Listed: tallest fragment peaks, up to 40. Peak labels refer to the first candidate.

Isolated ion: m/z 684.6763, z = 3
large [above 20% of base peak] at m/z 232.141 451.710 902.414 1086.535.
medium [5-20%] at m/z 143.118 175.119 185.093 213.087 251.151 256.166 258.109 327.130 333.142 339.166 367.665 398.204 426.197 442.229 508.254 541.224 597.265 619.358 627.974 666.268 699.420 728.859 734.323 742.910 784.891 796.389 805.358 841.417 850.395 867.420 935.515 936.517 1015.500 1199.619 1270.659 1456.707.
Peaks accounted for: 175.119 = y1 +R | 232.141 = y2 +G | 597.265 = y5 +SYN(deam) | 734.323 = y6 +H | 367.665 = y6(2+) | 805.358 = y7 +A | 902.414 = y8 +P | 451.710 = y8(2+) | 1015.500 = y9 +L | 508.254 = y9(2+) | 1086.535 = y10 +A | 1199.619 = y11 +L | 1270.659 = y12 +A | 728.859 = y14(2+) +DA | 627.974 = y18(3+) | 143.118 = a2 | 185.093 = internal-PD-28 | 213.087 = internal-PD | 256.166 = internal-AAL | 258.109 = internal-DAA | 327.130 = internal-PDN | 426.197 = internal-PDNV | 541.224 = internal-PDNVD
Leading candidate: GIPDNVDAALALPAHSYN(deam)GR (almost certain, 98%)
Mods: deamidation on N18; Molecular formula: C89H138N26O30; Precursor mass error: -0.1 ppm; Matched intensity: 74%; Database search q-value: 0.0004; Residues the ladder does not order: G1-I2, P3-V6, D7-A8, S16-N18

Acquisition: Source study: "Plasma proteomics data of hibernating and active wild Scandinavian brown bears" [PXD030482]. This sample is of Ursus arctos arctos origin. The sample: material: blood plasma (EDTA); extract: 50K MWCO filter permeate. The protease used was trypsin. Recorded with HCD fragmentation (instrument: Q Exactive HF).